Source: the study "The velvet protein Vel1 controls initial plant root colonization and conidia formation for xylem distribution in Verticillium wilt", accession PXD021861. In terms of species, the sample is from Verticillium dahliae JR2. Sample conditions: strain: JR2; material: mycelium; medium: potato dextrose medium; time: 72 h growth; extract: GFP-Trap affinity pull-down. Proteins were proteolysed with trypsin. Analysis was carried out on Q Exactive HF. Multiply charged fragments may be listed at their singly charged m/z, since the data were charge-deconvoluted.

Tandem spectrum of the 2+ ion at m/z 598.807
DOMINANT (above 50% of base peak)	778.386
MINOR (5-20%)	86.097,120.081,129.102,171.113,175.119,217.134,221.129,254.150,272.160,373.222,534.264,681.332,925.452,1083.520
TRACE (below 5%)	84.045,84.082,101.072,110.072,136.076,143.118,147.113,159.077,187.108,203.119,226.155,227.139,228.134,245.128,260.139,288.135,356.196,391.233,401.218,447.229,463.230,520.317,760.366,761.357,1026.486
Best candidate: IGTFPFSANSR (almost certain, 99%)
Mods: none | Backbone bonds with an ion: 8 of 10 | Protein's organism: Verticillium dahliae
Interpreted peaks: 86.10: imm L/I | 120.08: imm F | 143.12: a2 | 159.08: int GT | 171.11: b2 | 175.12: y1 | 217.13: int FP-CO | 245.13: int FP | 254.15: b3-H2O | 272.16: b3 | 401.22: b4-H2O | 447.23: y4 | 463.23: y8++ | 534.26: y5 | 681.33: y6 | 761.36: y7-NH3 | 778.39: y7 | 925.45: y8 | 1083.52: y10